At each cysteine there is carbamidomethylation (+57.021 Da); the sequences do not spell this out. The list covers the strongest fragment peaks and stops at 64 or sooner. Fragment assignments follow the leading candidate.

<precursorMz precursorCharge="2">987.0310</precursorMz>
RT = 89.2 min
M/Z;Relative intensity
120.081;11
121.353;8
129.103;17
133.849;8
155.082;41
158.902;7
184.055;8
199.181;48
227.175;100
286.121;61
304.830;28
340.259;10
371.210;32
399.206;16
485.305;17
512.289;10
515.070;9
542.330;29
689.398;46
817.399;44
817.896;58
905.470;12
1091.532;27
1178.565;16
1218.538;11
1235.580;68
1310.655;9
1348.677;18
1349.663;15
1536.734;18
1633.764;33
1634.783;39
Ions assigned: 227.18 (b2); 1235.58 (y12); 286.12 (internal PGM); 817.90 (y16^2 iso1); 199.18 (a2); 689.40 (y6); 817.40 (y16^2); 155.08 (internal PG); 1633.76 (y16); 542.33 (y5); 1091.53 (y10); 1348.68 (y13); 1536.73 (y15); 485.31 (y4); 129.10 (y1-H2O); 1178.57 (y11); 399.21 (internal LPGM); 905.47 (y8); 120.08 (Imm-F); 340.26 (b3)
Putative peptide: LLLPGMLGSGETDFGPQLK (fairly confident, 90%)
Modified residues: none | Elemental formula: C89H145N21O27S | Error: +6.8 ppm | Bonds covered: 11 of 18 | Species: Homo sapiens | Observed mass: 1972.047 Da

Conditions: The sample comes from Homo sapiens. Experimental condition: material: liver tissue; method: LC-MS/MS, Q Exactive HF. Fragmented using HCD.